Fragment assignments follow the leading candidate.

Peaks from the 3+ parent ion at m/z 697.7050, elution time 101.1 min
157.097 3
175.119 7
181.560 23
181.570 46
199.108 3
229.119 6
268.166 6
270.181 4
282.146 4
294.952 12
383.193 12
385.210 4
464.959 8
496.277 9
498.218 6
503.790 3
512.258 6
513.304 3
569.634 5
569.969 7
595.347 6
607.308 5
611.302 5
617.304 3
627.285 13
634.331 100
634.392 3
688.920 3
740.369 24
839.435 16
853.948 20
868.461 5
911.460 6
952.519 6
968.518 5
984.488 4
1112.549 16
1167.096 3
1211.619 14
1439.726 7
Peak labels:
175.119 → y1
512.258 → y4
627.285 → y5
740.369 → y6
839.435 → y7
952.519 → y8
1112.549 → y9
1211.619 → y10
1439.726 → y12
853.948 → y14++
911.460 → y15++
157.097 → b2
270.181 → b3
385.210 → b4
383.193 → internal DPK(ac)
496.277 → internal LDPK(ac)
498.218 → internal DPK(ac)D
595.347 → internal PK(ac)DIV
Proposed sequence: GVLDPK(ac)DIVC(cam)LVIDEAHR
P(correct): 99%
PTMs: acetylation on K6 and carbamidomethylation on C10
Bond coverage: 12 of 17
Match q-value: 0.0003
Protein match: ATP-dependent DNA helicase MPH1 (MPH1, P40562)
Organism: Saccharomyces cerevisiae
Measured neutral mass: 2090.093 Da

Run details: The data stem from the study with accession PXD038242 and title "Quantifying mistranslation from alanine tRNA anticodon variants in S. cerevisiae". Species: Saccharomyces cerevisiae. Experimental condition: material: cells; medium: medium lacking leucine and uracil. Protease for the digest: trypsin. Spectra were acquired by HCD fragmentation; the instrument was Orbitrap Eclipse.